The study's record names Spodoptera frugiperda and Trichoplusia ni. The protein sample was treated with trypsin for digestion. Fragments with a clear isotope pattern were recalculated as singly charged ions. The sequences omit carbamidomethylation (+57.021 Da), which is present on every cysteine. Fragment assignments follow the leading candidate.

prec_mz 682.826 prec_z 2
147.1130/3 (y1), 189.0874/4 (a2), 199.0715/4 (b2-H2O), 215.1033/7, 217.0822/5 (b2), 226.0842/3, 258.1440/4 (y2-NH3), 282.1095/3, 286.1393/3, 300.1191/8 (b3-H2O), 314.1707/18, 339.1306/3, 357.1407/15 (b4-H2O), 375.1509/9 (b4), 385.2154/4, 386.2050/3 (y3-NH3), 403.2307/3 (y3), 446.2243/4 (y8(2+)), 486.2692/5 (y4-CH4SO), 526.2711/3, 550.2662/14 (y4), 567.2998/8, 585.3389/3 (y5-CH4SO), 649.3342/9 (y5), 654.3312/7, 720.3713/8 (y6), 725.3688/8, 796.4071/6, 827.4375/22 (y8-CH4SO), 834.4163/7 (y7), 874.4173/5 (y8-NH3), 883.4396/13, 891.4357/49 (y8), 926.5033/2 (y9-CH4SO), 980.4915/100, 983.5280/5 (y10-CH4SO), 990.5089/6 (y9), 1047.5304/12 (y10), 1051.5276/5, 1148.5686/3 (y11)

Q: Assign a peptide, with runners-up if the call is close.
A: DTTGVGNAVM(ox)QQK (confidence 99%)

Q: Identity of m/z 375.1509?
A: The ion observed at m/z 375.1509 is b4. It represents the first 4 residues (DTTG), charge 1+.

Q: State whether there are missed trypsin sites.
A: It has none.

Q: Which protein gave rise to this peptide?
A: Nucleolar GTP-binding protein 1 (LOC113504280, A0A7E5WPP8, Trichoplusia ni), residues 596 to 608.